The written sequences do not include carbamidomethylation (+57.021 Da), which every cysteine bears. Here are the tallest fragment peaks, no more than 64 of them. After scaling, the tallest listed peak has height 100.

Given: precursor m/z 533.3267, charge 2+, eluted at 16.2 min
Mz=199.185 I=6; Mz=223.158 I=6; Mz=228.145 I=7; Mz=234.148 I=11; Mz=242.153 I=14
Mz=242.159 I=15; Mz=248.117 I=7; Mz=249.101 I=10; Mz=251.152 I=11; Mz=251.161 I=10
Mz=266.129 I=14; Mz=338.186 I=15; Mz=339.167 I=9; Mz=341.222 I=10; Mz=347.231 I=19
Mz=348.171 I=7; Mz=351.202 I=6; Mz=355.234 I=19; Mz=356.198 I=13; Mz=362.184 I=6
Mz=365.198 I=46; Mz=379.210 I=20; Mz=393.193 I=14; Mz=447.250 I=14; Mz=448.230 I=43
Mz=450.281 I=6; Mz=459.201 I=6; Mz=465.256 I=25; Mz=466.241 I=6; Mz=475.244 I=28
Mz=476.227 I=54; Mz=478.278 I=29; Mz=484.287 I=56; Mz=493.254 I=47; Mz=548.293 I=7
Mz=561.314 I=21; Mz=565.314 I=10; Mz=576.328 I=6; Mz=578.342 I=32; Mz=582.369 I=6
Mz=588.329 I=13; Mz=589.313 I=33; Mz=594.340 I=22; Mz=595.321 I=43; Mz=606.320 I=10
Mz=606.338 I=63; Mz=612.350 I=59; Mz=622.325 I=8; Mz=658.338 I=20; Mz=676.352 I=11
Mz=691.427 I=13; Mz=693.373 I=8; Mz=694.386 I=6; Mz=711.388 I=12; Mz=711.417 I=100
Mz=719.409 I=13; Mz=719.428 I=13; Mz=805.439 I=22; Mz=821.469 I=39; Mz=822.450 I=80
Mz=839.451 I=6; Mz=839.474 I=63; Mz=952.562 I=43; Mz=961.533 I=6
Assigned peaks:
* 234.148 = y(2) +SK
* 347.231 = y(3) +I
* 484.287 = y(4) +H
* 612.350 = y(5) +Q
* 711.417 = y(6) +V
* 839.474 = y(7) +Q
* 952.562 = y(8) +L
* 355.234 = b(3) +LLQ
* 582.369 = b(5) +VQ
* 719.428 = b(6) +H
* 594.340 = y(5)-H2O
* 595.321 = y(5)-NH3
* 694.386 = y(6)-NH3
* 821.469 = y(7)-H2O
* 822.450 = y(7)-NH3
* 351.202 = b(6)-H2O^2+
* 199.185 = a(2)
* 691.427 = a(6)
* 223.158 = internal-HI-CO
* 242.153 = internal-LQ
* 251.152 = internal-HI
* 338.186 = internal-HIS
* 341.222 = internal-LQV
* 365.198 = internal-VQH
* 379.210 = internal-QHI
* 466.241 = internal-QHIS
* 478.278 = internal-VQHI
* 493.254 = internal-QVQH
Putative peptide: LLQVQHISK [99%]
Calculated monoisotopic mass: 1064.6342 Da
Error: +4.3 ppm
Matched intensity: 58%
Backbone bonds with an ion: 7 of 8
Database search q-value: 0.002

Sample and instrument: The sample was digested using trypsin. Data acquired on timsTOF Pro.